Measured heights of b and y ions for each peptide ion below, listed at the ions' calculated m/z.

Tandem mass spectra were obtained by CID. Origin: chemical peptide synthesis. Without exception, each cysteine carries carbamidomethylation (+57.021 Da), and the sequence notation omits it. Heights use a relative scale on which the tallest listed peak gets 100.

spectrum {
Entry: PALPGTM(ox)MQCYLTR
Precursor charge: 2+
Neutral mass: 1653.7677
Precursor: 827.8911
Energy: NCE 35
          MZ    Rel. Int.   assignment
     276.167            1           y2
     282.181            2           b3
     379.234            1           b4
     389.251            2           y3
     436.255            1           b5
     486.225            1         y7^2
     537.303            1           b6
     552.314            1           y4
     610.267            2         y9^2
     684.339            1           b7
     687.304          100        y11^2
     712.345            4           y5
     743.846           26        y12^2
     779.365            1        y13^2
     815.379            1           b8
     840.403            2           y6
     943.438            1           b9
     971.444            1           y7
    1103.468            1          b10
    1118.479            3           y8
    1219.527            2           y9
    1266.532            1          b11
    1276.548            3          y10
    1373.601           18          y11
    1379.616            1          b12
    1480.663            1          b13
    1486.685            1          y12
    1557.722            1          y13
}

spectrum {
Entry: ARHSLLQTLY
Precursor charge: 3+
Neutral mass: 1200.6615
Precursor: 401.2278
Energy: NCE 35
          MZ    Rel. Int.   assignment
     182.081           20           y1
     183.106            2         b3^2
     228.146            1           b2
     283.164            1         b5^2
     295.165            1           y2
     339.706            1         b6^2
     365.204            1           b3
     452.236            1           b4
     454.259            6         b8^2
     487.769            1         y8^2
     510.801          100         b9^2
     524.271            1           y4
     565.320            1           b5
     637.356            1           y5
     678.405            1           b6
     806.463            1           b7
     907.511            1           b8
}

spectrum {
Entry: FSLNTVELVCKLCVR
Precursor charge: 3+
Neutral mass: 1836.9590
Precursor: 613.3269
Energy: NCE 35
          MZ    Rel. Int.   assignment
     175.119            1           y1
     235.108            9           b2
     274.155            1         y4^2
     274.187            1           y2
     338.202            1         y5^2
     348.192            1           b3
     418.217            3         y6^2
     434.218            3           y3
     462.235            3           b4
     467.752            3         y7^2
     524.294            7         y8^2
     547.302            3           y4
     563.282            2           b5
     588.815           11         y9^2
     638.349           21        y10^2
     646.339            1        b11^2
     662.351            1           b6
     675.397            1           y5
     688.873           28        y11^2
     745.895           55        y12^2
     782.897            1        b13^2
     791.393            1           b7
     802.437          100        y13^2
     835.428            2           y6
     845.953           41        y14^2
     904.477            1           b8
     934.496            1           y7
    1003.546            1           b9
    1047.580            1           y8
    1163.577            1          b10
    1176.623            1           y9
    1275.691            1          y10
    1291.672            1          b11
    1376.739            1          y11
}

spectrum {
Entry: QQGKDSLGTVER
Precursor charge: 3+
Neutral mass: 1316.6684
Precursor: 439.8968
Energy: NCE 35
          MZ    Rel. Int.   assignment
     175.119            7           y1
     202.119            5         y3^2
     221.624            1         b4^2
     252.642            8         y4^2
     257.124            6           b2
     279.138            1         b5^2
     281.153           13         y5^2
     304.162           24           y2
     314.146           15           b3
     322.654            1         b6^2
     337.695            4         y6^2
     379.196           13         b7^2
     381.211            3         y7^2
     403.230           34           y3
     407.706            4         b8^2
     458.230            1         b9^2
     502.772            2         y9^2
     504.278           23           y4
     507.764            1        b10^2
     531.283           51        y10^2
     557.268            2           b5
     561.299          100           y5
     572.286            2        b11^2
     595.312            3        y11^2
     644.300            1           b6
     674.383            3           y6
     757.384            1           b7
     761.415            1           y7
     814.405            1           b8
     876.442            1           y8
     915.453            1           b9
}

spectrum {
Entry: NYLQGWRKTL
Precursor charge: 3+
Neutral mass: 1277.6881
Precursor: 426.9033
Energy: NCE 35
          MZ    Rel. Int.   assignment
     132.102            2           y1
     181.126            1         y3^2
     233.150            4           y2
     259.176            1         y4^2
     278.114           13           b2
     352.216            3         y5^2
     361.245            5           y3
     380.727           12         y6^2
     391.198            4           b3
     444.756           16         y7^2
     459.733            1         b7^2
     501.298          100         y8^2
     517.346            1           y4
     519.256            1           b4
     574.304            4         b9^2
     576.278            1           b5
     582.830           12         y9^2
     703.425            1           y5
     760.446            1           y6
     762.357            1           b6
     918.458            1           b7
}

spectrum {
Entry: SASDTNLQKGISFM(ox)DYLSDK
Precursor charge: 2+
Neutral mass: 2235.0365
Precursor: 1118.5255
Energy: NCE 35
          MZ    Rel. Int.   assignment
     349.172            9           y3
     361.135            2           b4
     462.183           17           b5
     462.256           17           y4
     558.288            7        b11^2
     576.226            4           b6
     601.804            3        b12^2
     625.319           73           y5
     646.297            3        y11^2
     675.338            1        b13^2
     689.310           25           b7
     710.345            5        y12^2
     740.346           17           y6
     774.374            6        y13^2
     806.370            5        b15^2
     817.369           18           b8
     887.382           20           y7
     887.901           20        b16^2
     938.461           38        y16^2
     944.443            8        b17^2
     945.464           20           b9
     987.959            8        b18^2
     995.975           14        y17^2
    1002.485           17          b10
    1034.450           27           y8
    1039.491           22        y18^2
    1045.473           21        b19^2
    1075.010           15        y19^2
    1115.569            1          b11
    1121.482            2           y9
    1202.601           15          b12
    1234.566           13          y10
    1291.588          100          y11
    1349.670           11          b13
    1419.682           45          y12
    1496.705            9          b14
    1547.741           36          y13
    1611.732           41          b15
    1660.825            9          y14
    1774.795            9          b16
    1774.868            9          y15
    1875.916            1          y16
    1887.879           10          b17
    1974.911            5          b18
    1990.943            1          y17
}